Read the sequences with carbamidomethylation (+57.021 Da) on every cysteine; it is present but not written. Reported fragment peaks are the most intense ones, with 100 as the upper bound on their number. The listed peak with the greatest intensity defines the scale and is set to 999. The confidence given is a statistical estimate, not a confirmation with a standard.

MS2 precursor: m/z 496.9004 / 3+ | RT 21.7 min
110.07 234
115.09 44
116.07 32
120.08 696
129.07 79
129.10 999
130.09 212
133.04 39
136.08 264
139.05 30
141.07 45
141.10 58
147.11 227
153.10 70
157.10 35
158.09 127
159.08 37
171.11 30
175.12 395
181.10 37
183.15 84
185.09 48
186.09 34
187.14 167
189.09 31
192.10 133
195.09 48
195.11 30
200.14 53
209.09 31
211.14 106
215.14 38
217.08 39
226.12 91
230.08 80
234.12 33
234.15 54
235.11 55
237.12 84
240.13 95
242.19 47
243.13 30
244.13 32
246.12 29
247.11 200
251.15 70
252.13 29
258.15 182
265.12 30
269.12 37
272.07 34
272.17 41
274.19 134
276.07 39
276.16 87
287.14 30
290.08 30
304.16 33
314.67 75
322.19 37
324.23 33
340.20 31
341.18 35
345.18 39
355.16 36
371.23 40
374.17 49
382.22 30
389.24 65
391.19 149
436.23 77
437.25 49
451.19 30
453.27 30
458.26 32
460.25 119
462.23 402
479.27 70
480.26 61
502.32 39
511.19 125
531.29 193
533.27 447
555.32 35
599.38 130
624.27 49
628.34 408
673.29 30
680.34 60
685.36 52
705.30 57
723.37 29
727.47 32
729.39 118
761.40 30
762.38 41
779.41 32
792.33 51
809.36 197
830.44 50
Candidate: NALHGSNDFAASER
Assignment confidence: confident, 99%
Modified residues: none; Chemical formula: C61H93N21O23; Error: +2.7 ppm; Matched intensity: 31%; Backbone bonds with an ion: 8 of 13; Taxon: Mus musculus
Peak annotations:
m/z 175.12: y1
m/z 304.16: y2
m/z 391.19: y3
m/z 462.23: y4
m/z 533.27: y5
m/z 680.34: y6
m/z 186.09: b2
m/z 436.23: b4
m/z 809.36: b8
m/z 287.14: y2-NH3
m/z 374.17: y3-NH3
m/z 792.33: b8-NH3
m/z 158.09: a2
m/z 322.19: int ALH
m/z 110.07: immonium H
m/z 120.08: immonium F

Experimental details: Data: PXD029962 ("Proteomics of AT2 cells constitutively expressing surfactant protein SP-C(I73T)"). Sample species: Mus musculus. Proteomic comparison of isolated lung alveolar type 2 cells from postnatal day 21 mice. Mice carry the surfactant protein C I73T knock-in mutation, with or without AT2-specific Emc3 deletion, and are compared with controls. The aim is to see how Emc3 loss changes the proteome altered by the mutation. Sample conditions: strain: C57BL/6J; material: isolated lung alveolar type 2 cells; genotype: wild type (WT/CreERT). Proteolysis: trypsin. Fragment spectra were generated by HCD and measured on Q Exactive HF.